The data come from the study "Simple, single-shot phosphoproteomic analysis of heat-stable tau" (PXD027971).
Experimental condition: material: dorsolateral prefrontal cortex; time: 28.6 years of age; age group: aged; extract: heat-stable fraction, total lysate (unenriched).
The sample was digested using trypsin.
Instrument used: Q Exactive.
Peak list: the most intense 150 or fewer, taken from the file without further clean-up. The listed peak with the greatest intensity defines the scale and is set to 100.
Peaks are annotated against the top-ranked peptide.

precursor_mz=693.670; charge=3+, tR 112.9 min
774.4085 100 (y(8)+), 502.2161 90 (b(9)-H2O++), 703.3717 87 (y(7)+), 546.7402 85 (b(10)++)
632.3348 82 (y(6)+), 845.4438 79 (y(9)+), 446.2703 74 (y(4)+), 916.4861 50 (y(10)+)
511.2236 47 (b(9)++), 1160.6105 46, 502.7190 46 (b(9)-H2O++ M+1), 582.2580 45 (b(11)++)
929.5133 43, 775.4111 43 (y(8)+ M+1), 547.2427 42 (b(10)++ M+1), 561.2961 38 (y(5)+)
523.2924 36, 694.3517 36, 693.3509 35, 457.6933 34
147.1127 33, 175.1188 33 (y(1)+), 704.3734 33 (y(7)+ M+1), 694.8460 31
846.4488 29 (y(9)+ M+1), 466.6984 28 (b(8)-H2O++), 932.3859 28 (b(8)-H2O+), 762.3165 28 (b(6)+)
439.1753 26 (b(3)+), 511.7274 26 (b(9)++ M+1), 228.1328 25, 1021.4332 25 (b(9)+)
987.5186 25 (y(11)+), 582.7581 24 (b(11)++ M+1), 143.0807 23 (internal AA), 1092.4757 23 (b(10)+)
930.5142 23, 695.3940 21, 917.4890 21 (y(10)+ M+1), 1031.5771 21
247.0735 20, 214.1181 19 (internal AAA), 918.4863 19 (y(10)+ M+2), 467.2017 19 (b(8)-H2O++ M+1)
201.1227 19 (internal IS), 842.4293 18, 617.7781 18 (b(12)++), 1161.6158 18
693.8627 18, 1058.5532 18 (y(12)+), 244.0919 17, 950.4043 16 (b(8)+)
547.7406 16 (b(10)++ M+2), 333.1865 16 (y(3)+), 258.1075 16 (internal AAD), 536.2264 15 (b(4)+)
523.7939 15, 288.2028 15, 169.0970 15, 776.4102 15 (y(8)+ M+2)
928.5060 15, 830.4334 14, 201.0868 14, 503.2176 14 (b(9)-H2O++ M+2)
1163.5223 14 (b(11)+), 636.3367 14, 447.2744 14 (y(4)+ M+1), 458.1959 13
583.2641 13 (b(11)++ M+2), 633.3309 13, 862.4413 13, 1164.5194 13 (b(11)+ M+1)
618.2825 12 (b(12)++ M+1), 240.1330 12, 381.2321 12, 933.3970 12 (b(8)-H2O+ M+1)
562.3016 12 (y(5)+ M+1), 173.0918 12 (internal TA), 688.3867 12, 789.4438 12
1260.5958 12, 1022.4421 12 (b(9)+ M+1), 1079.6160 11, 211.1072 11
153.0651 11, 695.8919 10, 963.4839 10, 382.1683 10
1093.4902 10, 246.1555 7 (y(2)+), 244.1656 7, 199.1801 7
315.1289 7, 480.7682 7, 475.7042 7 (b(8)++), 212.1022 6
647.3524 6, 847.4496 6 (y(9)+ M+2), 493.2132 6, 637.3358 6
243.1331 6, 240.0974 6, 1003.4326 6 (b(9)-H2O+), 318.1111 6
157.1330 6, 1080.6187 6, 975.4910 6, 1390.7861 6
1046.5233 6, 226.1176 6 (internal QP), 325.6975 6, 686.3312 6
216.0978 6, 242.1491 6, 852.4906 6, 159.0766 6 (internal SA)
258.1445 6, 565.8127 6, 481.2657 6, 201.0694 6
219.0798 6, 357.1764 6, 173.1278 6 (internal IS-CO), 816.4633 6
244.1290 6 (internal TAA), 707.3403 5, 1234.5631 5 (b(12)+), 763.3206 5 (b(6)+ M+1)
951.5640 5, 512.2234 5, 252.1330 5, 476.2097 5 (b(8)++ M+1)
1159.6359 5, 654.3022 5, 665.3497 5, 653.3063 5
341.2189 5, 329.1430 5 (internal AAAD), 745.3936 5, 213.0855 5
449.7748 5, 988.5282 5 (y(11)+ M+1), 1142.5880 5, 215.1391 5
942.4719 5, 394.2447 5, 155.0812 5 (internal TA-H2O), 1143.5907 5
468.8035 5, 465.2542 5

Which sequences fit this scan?
(+42.01)-MHQPPESTAAAAAAAADISAR
Confidence: 99%
Looks chimeric with: MDAEQDPNVQVDHLNLLK (3+, m/z 693.68): y(1)+ 147.11, b(2)+ 247.07, b(3)+ 318.11, y(7)+ 852.49, y(8)+ 951.56, y(9)+ 1079.62